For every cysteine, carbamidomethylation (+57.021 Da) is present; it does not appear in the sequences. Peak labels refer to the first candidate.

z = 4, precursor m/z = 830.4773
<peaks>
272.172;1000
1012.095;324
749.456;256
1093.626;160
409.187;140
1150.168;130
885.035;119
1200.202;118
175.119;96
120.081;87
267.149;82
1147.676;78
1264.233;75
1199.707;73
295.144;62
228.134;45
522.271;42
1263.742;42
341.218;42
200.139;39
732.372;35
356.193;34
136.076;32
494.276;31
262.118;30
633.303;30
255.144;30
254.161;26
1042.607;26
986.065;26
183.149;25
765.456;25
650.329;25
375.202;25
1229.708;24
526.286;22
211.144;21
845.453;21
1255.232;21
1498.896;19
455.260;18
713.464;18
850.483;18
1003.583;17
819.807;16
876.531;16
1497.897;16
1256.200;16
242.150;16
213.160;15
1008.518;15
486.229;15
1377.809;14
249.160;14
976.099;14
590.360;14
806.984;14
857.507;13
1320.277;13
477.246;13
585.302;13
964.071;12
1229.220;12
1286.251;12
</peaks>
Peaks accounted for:
175.119 y_1
272.172 y_2
885.035 y_15++
590.360 y_15+++
986.065 y_17++
1042.607 y_18++
1147.676 y_20++
765.456 y_20+++
819.807 y_21+++
857.507 y_22+++
295.144 b_2
409.187 b_3
522.271 b_4
650.329 b_5
254.161 y_2-H2O
255.144 y_2-NH3
876.531 y_15-NH3++
633.303 b_5-NH3
732.372 b_6-NH3
845.453 b_7-NH3
1008.518 b_8-NH3
267.149 a_2
494.276 a_4
183.149 PL-CO internal
200.139 NL-CO internal
211.144 PL internal
213.160 VL internal
228.134 NL internal
242.150 LQ internal
262.118 FN internal
341.218 LQV internal
356.193 NLQ internal
375.202 FNL internal
455.260 NLQV internal
526.286 PLLSD internal
120.081 Imm-F
136.076 Imm-Y
Peptide candidates:
1. FFNLQVLYPLLSDPALNLRIVHLVRDPR (0.90)
PTMs: none
Elemental formula: C156H248N42O38
Calculated mass: 3317.8765 Da
Intensity explained: 62%
Neutral mass: 3317.880 Da
Order not fixed by the main ion series: P9-L10, S12-D13, P14-D26

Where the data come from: Species sampled: Homo sapiens. Enzyme: trypsin. Fragmentation: HCD.